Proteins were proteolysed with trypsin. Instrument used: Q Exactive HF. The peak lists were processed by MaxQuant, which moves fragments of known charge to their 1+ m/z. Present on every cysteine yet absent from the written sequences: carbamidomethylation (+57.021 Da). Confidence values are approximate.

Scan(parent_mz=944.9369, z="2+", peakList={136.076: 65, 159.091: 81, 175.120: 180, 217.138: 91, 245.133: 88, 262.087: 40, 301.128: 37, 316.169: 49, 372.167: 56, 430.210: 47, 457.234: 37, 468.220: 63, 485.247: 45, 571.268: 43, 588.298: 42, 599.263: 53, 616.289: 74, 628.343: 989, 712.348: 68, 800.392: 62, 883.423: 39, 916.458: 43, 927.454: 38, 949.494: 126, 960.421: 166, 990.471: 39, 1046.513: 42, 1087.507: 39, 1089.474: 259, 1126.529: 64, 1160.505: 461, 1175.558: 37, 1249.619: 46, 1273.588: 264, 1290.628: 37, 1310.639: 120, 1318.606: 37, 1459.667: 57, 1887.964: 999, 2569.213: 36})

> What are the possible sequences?
MLANWLAECGDPGAVER (confident, 99%)

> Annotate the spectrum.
[(159.091, "imm W"), (175.120, "y1+"), (217.138, "a2+"), (245.133, "b2+"), (301.128, "internal NW"), (316.169, "b3+"), (372.167, "internal ANW"), (430.210, "b4+"), (588.298, "a5+"), (599.263, "b5-NH3+"), (616.289, "b5+"), (628.343, "y6+"), (712.348, "b6-NH3+"), (800.392, "y8+"), (960.421, "y9+"), (1160.505, "y11+"), (1273.588, "y12+"), (1459.667, "y13+")]